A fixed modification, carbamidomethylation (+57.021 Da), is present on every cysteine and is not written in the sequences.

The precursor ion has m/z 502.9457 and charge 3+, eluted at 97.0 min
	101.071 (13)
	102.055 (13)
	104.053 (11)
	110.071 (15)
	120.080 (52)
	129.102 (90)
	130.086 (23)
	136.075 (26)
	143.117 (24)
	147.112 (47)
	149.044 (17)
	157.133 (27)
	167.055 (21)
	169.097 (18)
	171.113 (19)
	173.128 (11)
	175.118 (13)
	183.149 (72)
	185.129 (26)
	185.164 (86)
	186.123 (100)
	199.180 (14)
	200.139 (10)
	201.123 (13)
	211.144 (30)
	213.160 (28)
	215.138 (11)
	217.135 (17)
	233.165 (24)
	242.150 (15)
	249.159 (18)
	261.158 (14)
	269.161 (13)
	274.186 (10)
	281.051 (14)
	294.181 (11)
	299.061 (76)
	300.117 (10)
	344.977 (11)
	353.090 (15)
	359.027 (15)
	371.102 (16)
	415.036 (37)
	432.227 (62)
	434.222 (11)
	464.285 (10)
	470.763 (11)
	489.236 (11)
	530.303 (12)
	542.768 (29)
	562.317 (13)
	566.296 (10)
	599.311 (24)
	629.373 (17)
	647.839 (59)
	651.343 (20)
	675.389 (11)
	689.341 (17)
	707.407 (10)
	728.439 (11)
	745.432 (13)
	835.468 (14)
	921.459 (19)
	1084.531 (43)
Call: VLPIYDMIKDATK
Estimated confidence: 0.99
Modified residues: none
Molecular formula: C69H115N15O20S
Calculated monoisotopic mass: 1505.8164 Da
Observed mass: 1505.815 Da
Peak annotations: imm. M 104.053 | y1-H2O 129.102 | y1-NH3 130.086 | imm. Y 136.075 | y1 147.112 | a2 185.164 | b2 213.160 | y11 3+ 432.227 | y4 434.222 | PIYD internal 489.236 | y9 2+ 542.768 | y5 562.317 | y10 2+ 599.311 | y11 2+ 647.839 | y8 921.459 | y9 1084.531

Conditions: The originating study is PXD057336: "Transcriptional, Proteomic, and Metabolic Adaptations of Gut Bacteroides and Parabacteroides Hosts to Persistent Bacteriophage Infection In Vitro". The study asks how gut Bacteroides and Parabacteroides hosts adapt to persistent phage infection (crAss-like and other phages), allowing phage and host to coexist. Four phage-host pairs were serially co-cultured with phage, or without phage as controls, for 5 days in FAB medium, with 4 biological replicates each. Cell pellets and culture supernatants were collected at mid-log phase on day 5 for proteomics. The peptides result from digestion with trypsin. Instrument used: Orbitrap Exploris 480. Fragmentation used: HCD.